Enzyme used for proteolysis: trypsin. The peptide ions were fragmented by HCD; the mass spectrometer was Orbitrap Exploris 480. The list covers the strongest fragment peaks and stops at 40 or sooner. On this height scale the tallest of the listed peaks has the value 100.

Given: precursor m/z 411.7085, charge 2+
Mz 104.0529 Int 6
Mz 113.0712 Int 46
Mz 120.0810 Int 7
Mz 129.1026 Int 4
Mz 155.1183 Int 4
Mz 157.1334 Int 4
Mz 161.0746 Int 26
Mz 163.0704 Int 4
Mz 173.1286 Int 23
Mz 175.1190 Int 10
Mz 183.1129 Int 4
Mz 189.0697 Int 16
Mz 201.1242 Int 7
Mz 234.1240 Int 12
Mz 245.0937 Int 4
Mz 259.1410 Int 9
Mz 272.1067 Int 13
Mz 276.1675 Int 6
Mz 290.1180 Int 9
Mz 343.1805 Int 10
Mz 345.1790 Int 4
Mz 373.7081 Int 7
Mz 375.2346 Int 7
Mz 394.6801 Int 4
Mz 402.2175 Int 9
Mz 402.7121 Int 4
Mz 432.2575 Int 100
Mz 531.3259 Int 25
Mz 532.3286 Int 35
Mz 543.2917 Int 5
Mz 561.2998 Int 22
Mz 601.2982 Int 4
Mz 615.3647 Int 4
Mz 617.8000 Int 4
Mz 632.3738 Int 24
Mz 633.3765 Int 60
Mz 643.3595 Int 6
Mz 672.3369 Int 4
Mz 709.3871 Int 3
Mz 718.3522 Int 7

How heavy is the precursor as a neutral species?
Take the m/z, subtract 1.00728, multiply what remains by 2, and you get 821.402 Da.

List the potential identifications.
NFEGVTR
Estimated confidence: near certain
Close rivals: none close

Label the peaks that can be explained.
F immonium (120.0810) | y1+ (175.1190) | a2+ (234.1240) | b2-NH3+ (245.0937) | y2-NH3+ (259.1410) | y2+ (276.1675) | y3+ (375.2346) | y4+ (432.2575) | y5-H2O+ (543.2917) | y5+ (561.2998)